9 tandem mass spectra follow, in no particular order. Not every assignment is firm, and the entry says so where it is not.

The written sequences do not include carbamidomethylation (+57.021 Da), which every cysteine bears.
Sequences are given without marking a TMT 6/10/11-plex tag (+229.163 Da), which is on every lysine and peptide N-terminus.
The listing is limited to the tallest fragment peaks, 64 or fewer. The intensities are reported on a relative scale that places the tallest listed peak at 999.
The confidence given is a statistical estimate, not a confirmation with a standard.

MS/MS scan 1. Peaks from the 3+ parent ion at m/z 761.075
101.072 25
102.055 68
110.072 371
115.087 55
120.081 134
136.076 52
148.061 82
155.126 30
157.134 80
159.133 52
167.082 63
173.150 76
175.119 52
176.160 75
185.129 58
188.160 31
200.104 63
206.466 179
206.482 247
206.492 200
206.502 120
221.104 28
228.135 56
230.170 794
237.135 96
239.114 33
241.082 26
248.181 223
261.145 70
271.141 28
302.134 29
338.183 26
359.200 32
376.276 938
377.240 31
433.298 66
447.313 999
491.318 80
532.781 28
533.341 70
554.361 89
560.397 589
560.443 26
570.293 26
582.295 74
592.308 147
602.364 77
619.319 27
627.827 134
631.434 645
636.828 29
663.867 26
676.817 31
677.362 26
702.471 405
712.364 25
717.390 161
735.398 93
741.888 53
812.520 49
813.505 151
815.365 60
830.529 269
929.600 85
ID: FRS[Phospho]DVHTEAVQAALAK [0.85]; alternatively FRSDVHT[Phospho]EAVQAALAK [0.10]
The peaks do not settle the modification site.
Formula: C92[13C]8H164N25[15N]2O31P
Taxon: Homo sapiens
Matched peaks for the first candidate:
y1	376.276
y2	447.313
y3	560.397
y4	631.434
y5	702.471
y6	830.529
y7	929.600
b1	377.240
b2	533.341
b4	815.365
b9^2	676.817
y6-17	813.505
b3-98	602.364
b4-98	717.390
b4-98^2	359.200
b8-98^2	592.308
b9-98^2	627.827
b10-98^2	677.362
AL-28 internal	157.134
AL internal	185.129
QA internal	200.104
HT-18 internal	221.104
VQ internal	228.135
VH internal	237.135
HT internal	239.114
QAA internal	271.141
TEA internal	302.134
VHT internal	338.183
imm. Q	101.072
imm. E	102.055
imm. H	110.072
imm. F	120.081
cleaved tag	230.170

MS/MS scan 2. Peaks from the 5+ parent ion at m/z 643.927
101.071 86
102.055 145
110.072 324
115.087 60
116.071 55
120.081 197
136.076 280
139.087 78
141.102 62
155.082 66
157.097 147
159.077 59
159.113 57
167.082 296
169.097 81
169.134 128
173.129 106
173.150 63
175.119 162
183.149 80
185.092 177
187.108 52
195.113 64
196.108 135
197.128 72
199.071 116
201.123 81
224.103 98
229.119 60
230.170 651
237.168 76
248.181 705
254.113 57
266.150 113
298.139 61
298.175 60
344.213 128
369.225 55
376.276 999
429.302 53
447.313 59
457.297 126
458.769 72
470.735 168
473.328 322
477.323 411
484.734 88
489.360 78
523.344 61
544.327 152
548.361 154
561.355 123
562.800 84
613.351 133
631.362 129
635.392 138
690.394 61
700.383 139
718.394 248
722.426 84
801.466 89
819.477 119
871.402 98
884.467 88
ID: no reliable match

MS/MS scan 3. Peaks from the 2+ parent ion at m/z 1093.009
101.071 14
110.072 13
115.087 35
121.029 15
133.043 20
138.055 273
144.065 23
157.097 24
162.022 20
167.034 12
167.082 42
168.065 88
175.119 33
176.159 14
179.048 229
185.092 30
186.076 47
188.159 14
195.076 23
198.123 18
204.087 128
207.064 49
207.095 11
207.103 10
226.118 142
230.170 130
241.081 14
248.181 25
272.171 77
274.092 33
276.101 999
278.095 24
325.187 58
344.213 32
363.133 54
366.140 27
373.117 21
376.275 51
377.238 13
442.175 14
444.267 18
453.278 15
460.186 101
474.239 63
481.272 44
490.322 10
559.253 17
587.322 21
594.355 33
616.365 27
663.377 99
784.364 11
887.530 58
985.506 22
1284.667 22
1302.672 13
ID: unknown

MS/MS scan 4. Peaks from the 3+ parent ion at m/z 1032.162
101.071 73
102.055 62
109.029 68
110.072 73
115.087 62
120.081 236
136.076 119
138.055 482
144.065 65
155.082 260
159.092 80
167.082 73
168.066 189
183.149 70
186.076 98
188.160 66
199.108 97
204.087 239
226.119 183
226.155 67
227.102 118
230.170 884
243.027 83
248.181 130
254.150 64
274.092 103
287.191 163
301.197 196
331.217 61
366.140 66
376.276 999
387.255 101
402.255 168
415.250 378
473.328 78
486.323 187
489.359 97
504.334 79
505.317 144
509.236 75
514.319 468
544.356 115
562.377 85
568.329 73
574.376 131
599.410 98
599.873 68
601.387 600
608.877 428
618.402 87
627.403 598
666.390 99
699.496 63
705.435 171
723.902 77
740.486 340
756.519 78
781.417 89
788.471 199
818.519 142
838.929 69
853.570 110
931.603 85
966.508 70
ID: GQVIIIS[Phospho]DS[Phospho]DDDDDERILSLEK at M+1 [0.99]
Formula: C119[13C]8H213N29[15N]2O53P2
Taxon: Homo sapiens
Matched peaks:
y1	376.276
y2	505.317
y3	618.402
y4	705.435
y5	818.519
y6	931.603
y7^2	544.356
y8^2	608.877
y9^2	666.390
y10^2	723.902
y11^2	781.417
y12^2	838.929
b1	287.191
b2	415.250
b3	514.319
b4	627.403
b5	740.486
b6	853.570
y8-18^2	599.873
a2	387.255
a3	486.323
a4	599.410
imm. Q	101.071
imm. E	102.055
cleaved tag	230.170

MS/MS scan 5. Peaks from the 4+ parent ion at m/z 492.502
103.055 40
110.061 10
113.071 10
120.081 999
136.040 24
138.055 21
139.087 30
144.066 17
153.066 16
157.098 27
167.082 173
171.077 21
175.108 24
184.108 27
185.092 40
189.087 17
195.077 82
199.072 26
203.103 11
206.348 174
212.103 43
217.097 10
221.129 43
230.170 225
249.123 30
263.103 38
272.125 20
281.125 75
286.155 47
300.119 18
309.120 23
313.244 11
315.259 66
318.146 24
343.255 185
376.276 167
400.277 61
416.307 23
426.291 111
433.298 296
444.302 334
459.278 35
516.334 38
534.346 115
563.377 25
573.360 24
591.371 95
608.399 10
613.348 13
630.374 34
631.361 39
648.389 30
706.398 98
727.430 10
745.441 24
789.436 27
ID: LTFDTTFS[Phospho]PNTGK [0.70]; alternatively LTFDT[Phospho]TFSPNTGK [0.15]; alternatively LTFDTT[Phospho]FSPNTGK [0.10]
The peaks do not settle the modification site.
Taxon: Homo sapiens
Matched peaks for the first candidate:
y1	376.276
y2	433.298
y3	534.346
y4	648.389
y5	745.441
b1	343.255
b2	444.302
b3	591.371
b4	706.398
y3-18	516.334
y4-18	630.374
y4-17	631.361
y5-18	727.430
b2-18	426.291
b3-18	573.360
b5-18	789.436
a1	315.259
a2	416.307
a3	563.377
TT-28 internal	175.108
PN-28 internal	184.108
TT-18 internal	185.092
TT internal	203.103
PN internal	212.103
TF-28 internal	221.129
TF internal	249.123
FD internal	263.103
imm. F	120.081
cleaved tag	230.170

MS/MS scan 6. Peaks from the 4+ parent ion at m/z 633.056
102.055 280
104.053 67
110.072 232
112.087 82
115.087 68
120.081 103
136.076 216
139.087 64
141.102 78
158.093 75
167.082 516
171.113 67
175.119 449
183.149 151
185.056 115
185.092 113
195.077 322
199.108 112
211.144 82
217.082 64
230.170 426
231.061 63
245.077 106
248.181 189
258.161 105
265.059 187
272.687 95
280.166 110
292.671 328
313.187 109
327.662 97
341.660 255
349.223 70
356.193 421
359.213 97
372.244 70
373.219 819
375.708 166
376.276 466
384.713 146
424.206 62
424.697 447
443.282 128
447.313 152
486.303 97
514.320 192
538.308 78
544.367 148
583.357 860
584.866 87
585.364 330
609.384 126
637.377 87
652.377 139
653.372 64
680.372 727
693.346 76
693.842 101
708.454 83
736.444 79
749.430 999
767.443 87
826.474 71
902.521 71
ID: no confident match

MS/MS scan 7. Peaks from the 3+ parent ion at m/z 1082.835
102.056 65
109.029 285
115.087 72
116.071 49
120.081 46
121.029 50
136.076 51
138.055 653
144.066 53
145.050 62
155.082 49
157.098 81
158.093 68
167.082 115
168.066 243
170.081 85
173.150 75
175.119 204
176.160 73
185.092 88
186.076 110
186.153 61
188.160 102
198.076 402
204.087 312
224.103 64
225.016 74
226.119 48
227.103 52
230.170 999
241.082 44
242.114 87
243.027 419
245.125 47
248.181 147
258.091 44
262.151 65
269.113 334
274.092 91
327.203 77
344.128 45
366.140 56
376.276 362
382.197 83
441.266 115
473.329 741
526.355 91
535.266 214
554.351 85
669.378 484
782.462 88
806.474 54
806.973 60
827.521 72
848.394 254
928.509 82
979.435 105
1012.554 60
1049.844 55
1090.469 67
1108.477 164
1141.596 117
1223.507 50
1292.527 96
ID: PNLDITEEIKEDS[Phospho]DEMPSECISR at M+1 [0.99]
Formula: C126[13C]8H220N31[15N]2O53PS2
Taxon: Homo sapiens
Matched peaks:
y1	175.119
y2	262.151
y4	535.266
y7	848.394
y8	979.435
y9	1108.477
y10	1223.507
b2	441.266
b3	554.351
b4	669.378
b5	782.462
b7	1012.554
b8	1141.596
b10^2	806.474
b12^2	928.509
y1-17	158.093
y2-17	245.125
y9-18	1090.469
y11-98	1292.527
a3	526.355
p-98^3	1049.844
imm. E	102.056
cleaved tag	230.170
b10^2 13C	806.973

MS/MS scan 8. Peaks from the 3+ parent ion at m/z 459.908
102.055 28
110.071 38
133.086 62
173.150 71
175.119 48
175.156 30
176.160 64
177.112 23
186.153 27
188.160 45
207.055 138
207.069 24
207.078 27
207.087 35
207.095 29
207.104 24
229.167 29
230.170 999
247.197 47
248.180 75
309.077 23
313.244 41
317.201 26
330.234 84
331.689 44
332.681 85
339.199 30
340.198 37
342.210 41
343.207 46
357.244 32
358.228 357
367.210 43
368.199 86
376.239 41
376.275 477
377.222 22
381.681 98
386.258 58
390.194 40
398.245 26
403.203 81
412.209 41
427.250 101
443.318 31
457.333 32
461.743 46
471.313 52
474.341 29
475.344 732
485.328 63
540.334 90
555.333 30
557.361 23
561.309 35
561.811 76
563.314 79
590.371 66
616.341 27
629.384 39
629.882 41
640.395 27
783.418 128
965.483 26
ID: EVYS[Phospho]DVK [0.90]; alternatively EVY[Phospho]SDVK [0.05]
The peaks do not settle the modification site.
Formula: C53[13C]8H99N10[15N]2O21P
Matched peaks for the first candidate:
y1	376.275
y2	475.344
y3	590.371
y2-18	457.333
p-98^3	427.250
imm. E	102.055
cleaved tag	230.170

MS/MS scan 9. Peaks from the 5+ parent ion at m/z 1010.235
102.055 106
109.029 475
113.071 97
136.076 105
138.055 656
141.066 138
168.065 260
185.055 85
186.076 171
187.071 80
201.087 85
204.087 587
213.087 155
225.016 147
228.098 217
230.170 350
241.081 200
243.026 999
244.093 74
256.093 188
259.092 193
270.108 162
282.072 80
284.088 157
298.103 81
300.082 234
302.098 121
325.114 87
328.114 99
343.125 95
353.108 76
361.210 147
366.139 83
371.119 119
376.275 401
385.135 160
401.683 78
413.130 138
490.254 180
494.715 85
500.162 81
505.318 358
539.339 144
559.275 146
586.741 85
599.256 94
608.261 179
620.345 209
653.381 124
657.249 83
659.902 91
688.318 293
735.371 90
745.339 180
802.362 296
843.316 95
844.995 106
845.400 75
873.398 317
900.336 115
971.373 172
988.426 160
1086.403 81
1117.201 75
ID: unassigned

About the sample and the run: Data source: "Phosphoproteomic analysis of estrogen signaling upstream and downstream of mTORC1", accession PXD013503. The sample derives from Homo sapiens. MS instrument: Q Exactive.